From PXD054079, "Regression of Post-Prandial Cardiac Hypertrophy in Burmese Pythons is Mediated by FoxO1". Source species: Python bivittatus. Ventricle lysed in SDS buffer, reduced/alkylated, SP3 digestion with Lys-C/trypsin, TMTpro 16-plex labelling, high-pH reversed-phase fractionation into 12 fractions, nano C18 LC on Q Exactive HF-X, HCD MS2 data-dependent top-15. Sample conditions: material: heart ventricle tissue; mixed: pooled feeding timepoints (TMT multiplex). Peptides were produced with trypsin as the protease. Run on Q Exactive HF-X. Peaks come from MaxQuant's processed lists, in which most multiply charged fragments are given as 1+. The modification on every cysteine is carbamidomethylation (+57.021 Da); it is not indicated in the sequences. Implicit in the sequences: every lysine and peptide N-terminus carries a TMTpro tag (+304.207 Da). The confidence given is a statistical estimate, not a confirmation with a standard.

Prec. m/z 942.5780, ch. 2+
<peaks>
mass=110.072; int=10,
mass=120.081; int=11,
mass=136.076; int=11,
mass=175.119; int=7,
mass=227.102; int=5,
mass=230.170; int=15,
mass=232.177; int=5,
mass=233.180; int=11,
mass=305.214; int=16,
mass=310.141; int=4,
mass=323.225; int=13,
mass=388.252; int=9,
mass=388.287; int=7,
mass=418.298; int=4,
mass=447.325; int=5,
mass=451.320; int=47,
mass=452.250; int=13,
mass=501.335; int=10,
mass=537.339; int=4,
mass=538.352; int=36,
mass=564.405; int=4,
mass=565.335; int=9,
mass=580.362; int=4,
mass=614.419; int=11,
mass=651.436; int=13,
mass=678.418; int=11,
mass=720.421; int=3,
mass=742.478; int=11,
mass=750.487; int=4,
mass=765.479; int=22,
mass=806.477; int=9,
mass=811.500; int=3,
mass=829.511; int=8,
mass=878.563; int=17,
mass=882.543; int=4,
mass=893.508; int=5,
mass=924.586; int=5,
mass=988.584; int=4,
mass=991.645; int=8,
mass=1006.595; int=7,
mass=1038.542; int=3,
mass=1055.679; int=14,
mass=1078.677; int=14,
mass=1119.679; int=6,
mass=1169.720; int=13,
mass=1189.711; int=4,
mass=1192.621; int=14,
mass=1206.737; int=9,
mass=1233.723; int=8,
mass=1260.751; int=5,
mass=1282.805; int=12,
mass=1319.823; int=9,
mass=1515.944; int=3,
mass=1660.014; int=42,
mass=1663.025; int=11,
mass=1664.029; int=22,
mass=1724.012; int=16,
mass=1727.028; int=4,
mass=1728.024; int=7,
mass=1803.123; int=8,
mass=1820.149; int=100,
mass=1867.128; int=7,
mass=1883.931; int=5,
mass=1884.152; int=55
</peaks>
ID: M[Oxidation]ILQSLLNISK
Estimated confidence: 99%
Alternatives: none close
Mods: oxidation on M1 | Chemical formula: C72[13C]14H152N16[15N]4O23S | Precursor error: +0.2 ppm
Marked peaks:
1884.152 → prec
451.320 → y1
538.352 → y2
765.479 → y4
878.563 → y5
305.214 → intact tag
1078.677 → y7
1055.679 → b7-CH4SO
651.436 → y3
452.250 → b1
1169.720 → b8-CH4SO
1282.805 → b9-CH4SO
614.419 → b3-CH4SO
742.478 → b4-CH4SO
678.418 → b3
501.335 → b2-CH4SO
1319.823 → y9
565.335 → b2
1206.737 → y8
806.477 → b4
829.511 → b5-CH4SO
991.645 → y6
1233.723 → b8
1006.595 → b6
1119.679 → b7
893.508 → b5
537.339 → a2
988.584 → b6-H2O
1189.711 → y8-NH3